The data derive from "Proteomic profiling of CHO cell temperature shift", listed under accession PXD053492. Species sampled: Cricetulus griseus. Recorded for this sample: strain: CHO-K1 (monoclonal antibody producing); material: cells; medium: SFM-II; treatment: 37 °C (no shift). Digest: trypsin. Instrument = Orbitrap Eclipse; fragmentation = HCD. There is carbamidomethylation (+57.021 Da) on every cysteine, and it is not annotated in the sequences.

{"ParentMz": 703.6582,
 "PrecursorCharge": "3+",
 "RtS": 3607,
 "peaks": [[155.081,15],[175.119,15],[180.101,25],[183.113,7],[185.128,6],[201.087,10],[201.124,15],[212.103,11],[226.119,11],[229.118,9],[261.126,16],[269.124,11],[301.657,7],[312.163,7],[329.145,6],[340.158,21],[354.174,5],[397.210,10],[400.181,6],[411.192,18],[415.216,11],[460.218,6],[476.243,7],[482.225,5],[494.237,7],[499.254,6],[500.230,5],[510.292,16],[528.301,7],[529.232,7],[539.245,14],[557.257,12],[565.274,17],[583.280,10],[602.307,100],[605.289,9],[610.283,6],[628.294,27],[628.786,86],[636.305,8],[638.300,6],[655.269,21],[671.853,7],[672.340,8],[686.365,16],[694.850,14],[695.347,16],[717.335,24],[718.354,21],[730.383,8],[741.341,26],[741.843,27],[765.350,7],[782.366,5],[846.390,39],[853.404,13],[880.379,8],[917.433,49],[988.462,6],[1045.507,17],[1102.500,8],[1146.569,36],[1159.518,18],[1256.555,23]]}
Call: EVEAAGAPGAPGGGAAEDPAQMR (prob. 0.99)
Theoretical neutral mass: 2107.9593 Da | Precursor mass error: -3.1 ppm | Share of listed intensity explained: 52% | Cleavages seen: 11 of 22 | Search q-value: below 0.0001 | Protein match: Metadherin (Mtdh, A0A8C2QFL3) | Order not fixed by the main ion series: E1-V2, E3-A5, P8-G9, G13-E17, P19-M22
Ion assignments: y5 = 602.307, y13^2+ = 628.786, y16^2+ 13C = 741.843, b7 = 628.294, y16^2+ = 741.341, y6 = 717.335, y13 = 1256.555, y12 = 1159.518, b4-H2O = 411.192, y1 = 175.119, int(PG) = 155.081, a2 = 201.124, b6-H2O = 539.245, b10 = 853.404, b6 = 557.257, int(PGGG) = 269.124, int(GAP) = 226.119, int(PGG) = 212.103, int(EA) = 201.087, b2 = 229.118, y11 = 1102.500, y5^2+ = 301.657, b7-H2O = 610.283, int(EAAG) = 329.145, b5 = 500.230, b9 = 782.366, b5-H2O = 482.225